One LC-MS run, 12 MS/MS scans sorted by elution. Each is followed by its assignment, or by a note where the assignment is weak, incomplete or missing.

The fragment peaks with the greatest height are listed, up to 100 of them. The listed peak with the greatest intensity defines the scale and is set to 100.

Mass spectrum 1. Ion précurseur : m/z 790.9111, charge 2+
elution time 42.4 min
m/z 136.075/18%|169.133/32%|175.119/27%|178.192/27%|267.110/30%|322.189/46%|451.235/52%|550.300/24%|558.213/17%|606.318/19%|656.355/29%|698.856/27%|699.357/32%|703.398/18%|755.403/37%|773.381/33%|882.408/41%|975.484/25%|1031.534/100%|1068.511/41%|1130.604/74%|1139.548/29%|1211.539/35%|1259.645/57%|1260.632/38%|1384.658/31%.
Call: AIHEVFEVGVTSHR
Chance of being right: 99%
Theoretical neutral mass: 1579.8107 Da
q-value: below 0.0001
Identified fragments: 175.119 (y1), 267.110 (internal HE), 322.189 (b3), 451.235 (b4), 550.300 (b5), 656.355 (y6), 698.856 (y12++), 699.357 (y12++ 13C), 755.403 (y13++), 1031.534 (y9), 1130.604 (y10), 1259.645 (y11)

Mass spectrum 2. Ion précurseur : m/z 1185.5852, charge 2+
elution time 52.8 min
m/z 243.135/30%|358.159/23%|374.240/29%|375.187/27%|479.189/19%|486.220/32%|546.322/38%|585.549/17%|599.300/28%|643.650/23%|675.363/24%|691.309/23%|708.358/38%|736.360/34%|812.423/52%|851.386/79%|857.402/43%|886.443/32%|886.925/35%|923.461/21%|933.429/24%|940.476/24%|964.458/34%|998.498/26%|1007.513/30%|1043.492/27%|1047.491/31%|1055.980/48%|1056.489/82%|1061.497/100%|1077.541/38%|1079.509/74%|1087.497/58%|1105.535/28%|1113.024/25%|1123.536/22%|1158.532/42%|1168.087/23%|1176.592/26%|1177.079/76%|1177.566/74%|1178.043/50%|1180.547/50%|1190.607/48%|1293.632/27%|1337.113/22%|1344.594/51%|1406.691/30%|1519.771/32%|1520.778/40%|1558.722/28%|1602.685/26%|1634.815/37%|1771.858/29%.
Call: LEDQLHDLTDLHQHETANLK
Chance of being right: 99%
Theoretical neutral mass: 2369.1612 Da
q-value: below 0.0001
Identified fragments: 243.135 (b2), 358.159 (b3), 374.240 (y3), 486.220 (b4), 546.322 (y5), 599.300 (b5), 675.363 (y6), 736.360 (b6), 812.423 (y7), 851.386 (b7), 886.443 (y15++), 923.461 (y8-NH3), 940.476 (y8), 964.458 (b8), 998.498 (y17-NH3++), 1047.491 (b9-H2O), 1055.980 (b18++), 1056.489 (b18++ 13C), 1077.541 (y9), 1176.592 (precursor-H2O++), 1177.079 (precursor-NH3++), 1180.547 (b10), 1190.607 (y10), 1293.632 (b11), 1406.691 (y12), 1519.771 (y13), 1520.778 (y13 13C), 1558.722 (b13), 1634.815 (y14), 1771.858 (y15)

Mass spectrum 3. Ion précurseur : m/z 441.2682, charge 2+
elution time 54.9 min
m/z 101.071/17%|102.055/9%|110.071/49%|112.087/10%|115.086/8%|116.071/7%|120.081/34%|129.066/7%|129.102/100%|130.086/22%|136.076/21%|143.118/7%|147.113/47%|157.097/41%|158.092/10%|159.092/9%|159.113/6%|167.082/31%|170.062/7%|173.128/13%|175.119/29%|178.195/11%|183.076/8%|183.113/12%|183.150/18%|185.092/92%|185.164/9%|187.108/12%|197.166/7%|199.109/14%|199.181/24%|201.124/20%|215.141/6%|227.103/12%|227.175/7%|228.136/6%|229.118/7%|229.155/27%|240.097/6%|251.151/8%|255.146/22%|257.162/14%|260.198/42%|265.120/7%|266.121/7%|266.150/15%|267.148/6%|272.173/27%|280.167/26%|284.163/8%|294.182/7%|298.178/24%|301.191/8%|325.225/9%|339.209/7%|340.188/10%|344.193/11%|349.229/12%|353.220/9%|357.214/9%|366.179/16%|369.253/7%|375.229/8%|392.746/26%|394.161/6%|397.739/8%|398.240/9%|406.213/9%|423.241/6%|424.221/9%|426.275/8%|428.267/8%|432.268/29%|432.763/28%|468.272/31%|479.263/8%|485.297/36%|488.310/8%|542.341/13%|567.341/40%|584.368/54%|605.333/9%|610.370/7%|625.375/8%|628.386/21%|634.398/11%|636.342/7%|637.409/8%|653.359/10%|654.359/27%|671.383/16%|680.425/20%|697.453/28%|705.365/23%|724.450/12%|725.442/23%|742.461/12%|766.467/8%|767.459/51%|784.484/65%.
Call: PERVKPR
Chance of being right: 60%
Other possibilities: something unlisted (40%)
Identified fragments: 102.055 (immonium E), 112.087 (immonium R-NH3), 158.092 (y1-NH3), 175.119 (y1), 199.109 (a2), 227.103 (b2), 255.146 (y2-NH3), 272.173 (y2), 366.179 (b3-NH3), 392.746 (y6++), 432.268 (precursor-H2O++), 432.763 (precursor-NH3++), 610.370 (b5), 766.467 (y6-H2O), 767.459 (y6-NH3), 784.484 (y6)

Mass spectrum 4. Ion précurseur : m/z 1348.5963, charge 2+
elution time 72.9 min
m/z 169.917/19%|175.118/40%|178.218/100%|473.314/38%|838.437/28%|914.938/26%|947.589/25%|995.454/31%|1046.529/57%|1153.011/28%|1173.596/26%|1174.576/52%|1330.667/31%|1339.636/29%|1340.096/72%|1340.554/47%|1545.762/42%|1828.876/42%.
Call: DEFTNTC[Carbamidomethyl]PADQEIEHAYSDVAKR
Chance of being right: 90%
Theoretical neutral mass: 2695.1820 Da
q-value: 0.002
Identified fragments: 175.118 (y1), 473.314 (y4), 838.437 (y7), 914.938 (y16++), 1046.529 (y9), 1153.011 (y20++), 1340.096 (precursor-NH3++), 1545.762 (y13), 1828.876 (y16)

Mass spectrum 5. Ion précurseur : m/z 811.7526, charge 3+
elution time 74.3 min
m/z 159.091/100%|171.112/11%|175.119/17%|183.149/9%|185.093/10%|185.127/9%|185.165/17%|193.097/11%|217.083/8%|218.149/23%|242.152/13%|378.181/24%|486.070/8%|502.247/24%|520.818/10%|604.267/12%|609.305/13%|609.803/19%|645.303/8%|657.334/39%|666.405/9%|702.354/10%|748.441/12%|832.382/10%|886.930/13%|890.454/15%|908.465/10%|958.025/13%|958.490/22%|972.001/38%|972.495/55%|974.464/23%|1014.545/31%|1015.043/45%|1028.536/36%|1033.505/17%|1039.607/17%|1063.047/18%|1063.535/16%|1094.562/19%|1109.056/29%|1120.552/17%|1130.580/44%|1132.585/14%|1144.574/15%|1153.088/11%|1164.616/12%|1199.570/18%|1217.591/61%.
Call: VAYWRQAGLSYIRYSQIC[Carbamidomethyl]AK
Chance of being right: 90%
Theoretical neutral mass: 2432.2423 Da
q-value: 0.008
Identified fragments: 159.091 (immonium W), 171.112 (b2), 218.149 (y2), 378.181 (y3), 502.247 (b4-H2O), 972.001 (b16++), 972.495 (b16++ 13C), 1028.536 (b17++), 1132.585 (b10)

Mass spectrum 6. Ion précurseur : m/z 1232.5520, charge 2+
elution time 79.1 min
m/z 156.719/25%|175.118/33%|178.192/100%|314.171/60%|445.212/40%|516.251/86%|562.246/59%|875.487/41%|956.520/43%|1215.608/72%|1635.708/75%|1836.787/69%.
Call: ALEMAIEAGAEDVKETEDEEER
Chance of being right: 90%
Theoretical neutral mass: 2463.0959 Da
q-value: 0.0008
Identified fragments: 175.118 (y1), 314.171 (b3), 445.212 (b4), 516.251 (b5), 562.246 (y4), 1635.708 (y14)

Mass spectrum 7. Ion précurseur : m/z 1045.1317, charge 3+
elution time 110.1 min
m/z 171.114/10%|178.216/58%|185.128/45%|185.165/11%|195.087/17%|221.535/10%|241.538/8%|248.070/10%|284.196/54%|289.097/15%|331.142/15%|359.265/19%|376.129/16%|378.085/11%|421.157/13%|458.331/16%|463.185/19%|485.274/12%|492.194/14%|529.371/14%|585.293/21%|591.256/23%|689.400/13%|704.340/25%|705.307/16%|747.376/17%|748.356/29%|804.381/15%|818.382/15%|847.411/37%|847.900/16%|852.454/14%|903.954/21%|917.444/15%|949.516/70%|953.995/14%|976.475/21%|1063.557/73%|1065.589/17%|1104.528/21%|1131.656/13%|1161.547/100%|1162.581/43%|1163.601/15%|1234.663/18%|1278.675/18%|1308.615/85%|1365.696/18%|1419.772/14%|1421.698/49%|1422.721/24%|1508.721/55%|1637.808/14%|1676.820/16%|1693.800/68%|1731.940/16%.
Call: IGLSNFDC[Carbamidomethyl]GSC[Carbamidomethyl]QSC[Carbamidomethyl]QGEAVNPYC[Carbamidomethyl]AVLVK
Chance of being right: 90%
Theoretical neutral mass: 3132.3773 Da
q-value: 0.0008
Identified fragments: 171.114 (b2), 284.196 (b3), 331.142 (internal C[Carbamidomethyl]AV), 359.265 (y3), 376.129 (internal SC[Carbamidomethyl]Q), 458.331 (y4), 485.274 (b5), 492.194 (internal PYC[Carbamidomethyl]A), 529.371 (y5), 591.256 (internal PYC[Carbamidomethyl]AV), 689.400 (y6), 704.340 (internal PYC[Carbamidomethyl]AVL), 747.376 (b7), 852.454 (y7), 949.516 (y8), 1063.557 (y9)

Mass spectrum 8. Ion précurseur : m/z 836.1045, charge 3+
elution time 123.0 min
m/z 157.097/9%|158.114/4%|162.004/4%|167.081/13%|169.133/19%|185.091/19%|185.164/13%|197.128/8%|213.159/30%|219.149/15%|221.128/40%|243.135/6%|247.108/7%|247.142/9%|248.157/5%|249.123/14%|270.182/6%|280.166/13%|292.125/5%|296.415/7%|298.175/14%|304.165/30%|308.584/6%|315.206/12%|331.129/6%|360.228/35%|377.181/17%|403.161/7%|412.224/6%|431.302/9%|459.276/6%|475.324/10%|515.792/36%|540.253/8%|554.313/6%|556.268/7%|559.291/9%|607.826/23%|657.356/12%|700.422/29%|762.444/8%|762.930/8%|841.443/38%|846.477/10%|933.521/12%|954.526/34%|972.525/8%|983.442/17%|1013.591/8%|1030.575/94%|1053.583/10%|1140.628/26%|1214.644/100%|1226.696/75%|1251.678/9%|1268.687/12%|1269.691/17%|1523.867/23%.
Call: TFQYQDSLPSLPVPSLEESLKK
Chance of being right: 90%
Theoretical neutral mass: 2505.3003 Da
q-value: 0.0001
Identified fragments: 221.128 (a2), 249.123 (b2), 280.166 (internal SLP-H2O), 298.175 (internal SLP), 377.181 (b3), 475.324 (y4), 515.792 (y9++), 762.444 (y14++), 933.521 (y8), 983.442 (b8), 1030.575 (y9), 1226.696 (y11), 1523.867 (y14)

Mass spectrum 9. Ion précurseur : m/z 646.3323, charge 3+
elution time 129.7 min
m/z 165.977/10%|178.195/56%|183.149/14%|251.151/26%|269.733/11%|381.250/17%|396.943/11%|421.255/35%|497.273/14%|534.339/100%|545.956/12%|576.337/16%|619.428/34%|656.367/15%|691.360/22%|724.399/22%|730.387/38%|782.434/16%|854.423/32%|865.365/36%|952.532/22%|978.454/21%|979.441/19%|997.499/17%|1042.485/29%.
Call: VPALIQC[Carbamidomethyl]LGMYDSSLAAK
Chance of being right: 90%
Theoretical neutral mass: 1935.9798 Da
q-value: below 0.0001
Identified fragments: 381.250 (b4), 576.337 (y6), 691.360 (y7), 782.434 (b7), 854.423 (y8), 952.532 (b9), 1042.485 (y10)

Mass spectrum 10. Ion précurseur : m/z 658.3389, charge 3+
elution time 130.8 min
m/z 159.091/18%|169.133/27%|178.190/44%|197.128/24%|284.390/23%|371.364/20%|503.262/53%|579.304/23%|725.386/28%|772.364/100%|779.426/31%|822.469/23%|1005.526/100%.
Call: KYGEFFPVPESILTSMK
Chance of being right: 60%
Other possibilities: something unlisted (40%)
Identified fragments: 169.133 (internal PV-CO), 197.128 (internal PV), 503.262 (y9++), 772.364 (b6), 779.426 (y7), 1005.526 (y9)

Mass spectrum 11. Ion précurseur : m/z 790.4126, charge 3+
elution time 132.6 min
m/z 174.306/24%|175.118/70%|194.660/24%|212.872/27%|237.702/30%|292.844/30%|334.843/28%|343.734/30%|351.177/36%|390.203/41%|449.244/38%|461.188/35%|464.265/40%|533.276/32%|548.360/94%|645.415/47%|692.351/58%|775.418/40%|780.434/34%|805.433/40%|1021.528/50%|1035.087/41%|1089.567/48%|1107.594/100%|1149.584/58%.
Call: NHVLPMISEAGLSFNLIQTER
Chance of being right: 90%
Theoretical neutral mass: 2368.2209 Da
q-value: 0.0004
Identified fragments: 175.118 (y1), 351.177 (b3), 464.265 (b4), 533.276 (y4), 692.351 (b6), 805.433 (b7), 1021.528 (b9), 1089.567 (y9-H2O), 1107.594 (y9), 1149.584 (b11)

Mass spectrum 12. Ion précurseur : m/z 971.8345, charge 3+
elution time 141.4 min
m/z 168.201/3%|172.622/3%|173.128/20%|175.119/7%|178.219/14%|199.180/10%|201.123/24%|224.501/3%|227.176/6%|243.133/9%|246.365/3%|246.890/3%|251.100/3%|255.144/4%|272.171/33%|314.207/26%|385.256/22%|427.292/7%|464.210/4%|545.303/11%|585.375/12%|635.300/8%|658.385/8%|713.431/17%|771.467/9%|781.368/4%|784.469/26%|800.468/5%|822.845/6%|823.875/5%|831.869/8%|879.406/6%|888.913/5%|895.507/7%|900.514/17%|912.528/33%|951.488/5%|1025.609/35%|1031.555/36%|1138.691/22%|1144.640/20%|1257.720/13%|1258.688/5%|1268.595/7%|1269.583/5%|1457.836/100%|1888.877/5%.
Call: IEVSQSHPAM[Oxidation]TAFC[Carbamidomethyl]SLLLQAQSLLPR
Chance of being right: 90%
Theoretical neutral mass: 2912.4888 Da
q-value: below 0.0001
Identified fragments: 173.128 (internal SL-CO), 175.119 (y1), 199.180 (internal LL-CO), 201.123 (internal SL), 227.176 (internal LL), 243.133 (b2), 255.144 (y2-NH3), 272.171 (y2), 314.207 (a3), 385.256 (y3), 427.292 (internal SLLL), 585.375 (y5), 713.431 (y6), 784.469 (y7), 831.869 (b15++), 879.406 (b16-H2O++), 895.507 (y8-NH3), 912.528 (y8), 1025.609 (y9), 1138.691 (y10), 1268.595 (b12), 1888.877 (b17)

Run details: Species sampled: Homo sapiens. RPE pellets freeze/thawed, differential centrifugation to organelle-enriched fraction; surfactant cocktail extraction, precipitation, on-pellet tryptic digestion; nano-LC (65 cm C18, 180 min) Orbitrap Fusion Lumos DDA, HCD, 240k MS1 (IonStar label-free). Conditions of this sample: material: retinal pigment epithelium, organelle-enriched fraction; clinical group: no AMD (Minnesota Grading System stage 1). enzyme=trypsin. Acquired on Orbitrap Fusion Lumos.